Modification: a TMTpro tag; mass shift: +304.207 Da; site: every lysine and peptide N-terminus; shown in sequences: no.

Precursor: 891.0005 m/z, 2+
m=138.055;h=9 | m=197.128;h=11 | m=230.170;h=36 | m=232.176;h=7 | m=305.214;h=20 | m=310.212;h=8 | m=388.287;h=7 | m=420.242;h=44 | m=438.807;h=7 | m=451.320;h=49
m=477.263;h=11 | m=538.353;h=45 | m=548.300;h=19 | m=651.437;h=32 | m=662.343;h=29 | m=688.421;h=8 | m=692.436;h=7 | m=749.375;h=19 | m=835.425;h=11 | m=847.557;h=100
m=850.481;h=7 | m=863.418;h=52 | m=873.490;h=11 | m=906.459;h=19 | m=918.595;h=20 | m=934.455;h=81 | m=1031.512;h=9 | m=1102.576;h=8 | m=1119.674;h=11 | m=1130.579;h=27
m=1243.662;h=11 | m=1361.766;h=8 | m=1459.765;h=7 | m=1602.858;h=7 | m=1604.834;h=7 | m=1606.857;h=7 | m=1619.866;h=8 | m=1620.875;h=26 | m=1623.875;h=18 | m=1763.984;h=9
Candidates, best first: {"DGANSNAPVLSK": "90%"}
Chemical formula: C64[13C]14H131N17[15N]4O25
Monoisotopic mass: 1779.9976 Da
Intensity explained: 77%
From protein: Cubilin (Cubn, Q9JLB4)
Residues: 2284-2295
Taxon: Mus musculus
Observed mass: 1779.986 Da
Order taken from the database: none
Peak identities: 451.320 -> y1; 538.353 -> y2; 651.437 -> y3; 847.557 -> y5; 918.595 -> y6; 1119.674 -> y8; 1361.766 -> y11; 420.242 -> b1; 477.263 -> b2; 548.300 -> b3; 662.343 -> b4; 749.375 -> b5; 863.418 -> b6; 934.455 -> b7; 1031.512 -> b8; 1130.579 -> b9; 1243.662 -> b10; 835.425 -> a6; 906.459 -> a7; 1102.576 -> a9; 197.128 -> int(PV); 310.212 -> int(PVL); 305.214 -> whole tag

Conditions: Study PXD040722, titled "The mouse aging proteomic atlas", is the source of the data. The specimen is from Mus musculus. Cleavage enzyme: trypsin. Instrument of acquisition: Orbitrap Fusion Lumos.